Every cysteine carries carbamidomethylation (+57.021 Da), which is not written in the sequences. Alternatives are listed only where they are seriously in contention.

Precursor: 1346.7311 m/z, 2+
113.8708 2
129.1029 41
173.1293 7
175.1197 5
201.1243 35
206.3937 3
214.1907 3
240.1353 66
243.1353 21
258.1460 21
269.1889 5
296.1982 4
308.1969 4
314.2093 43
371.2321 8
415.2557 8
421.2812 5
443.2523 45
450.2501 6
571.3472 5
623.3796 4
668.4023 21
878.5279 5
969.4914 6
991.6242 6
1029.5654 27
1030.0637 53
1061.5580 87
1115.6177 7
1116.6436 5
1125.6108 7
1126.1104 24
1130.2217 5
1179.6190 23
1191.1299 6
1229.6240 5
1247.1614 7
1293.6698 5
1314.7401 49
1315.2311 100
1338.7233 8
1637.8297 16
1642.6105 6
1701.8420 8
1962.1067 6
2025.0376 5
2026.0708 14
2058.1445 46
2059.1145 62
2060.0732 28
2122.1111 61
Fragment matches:
a2+: 173.1293
y1+: 175.1197
b2+: 201.1243
b3-H2O+: 296.1982
int. PPI: 308.1969
b3+: 314.2093
int. IEK: 371.2321
a4+: 415.2557
int. PPIL: 421.2812
b4+: 443.2523
y4+: 450.2501
b5+: 571.3472
b6+: 668.4023
y9+: 969.4914
b9+: 991.6242
y20-CH4SO++: 1029.5654
y20-CH4SO++ M+1: 1030.0637
y20++: 1061.5580
y21++: 1125.6108
y11+: 1179.6190
y12+: 1293.6698
y16-CH4SO+: 1637.8297
y16+: 1701.8420
y20+: 2122.1111
Match: SLIEKPPILSSSFNPITGTM[Oxidation]LAGFR [almost certain]
Modifications: oxidation on M20 | Molecular formula: C122H198N30O36S | Calculated monoisotopic mass: 2691.4306 Da | Precursor mass error: +6.3 ppm | Matched intensity: 47% | Bond coverage: 11 of 24 | Precursor neutral mass: 2691.448 Da | Order taken from the database: S1-L2, P7-L9, S10-F13, P15-I16, T17-L21, A22-F24

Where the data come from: Biological source: Homo sapiens. Digestion of the proteins employed trypsin. Fragmentation method: HCD.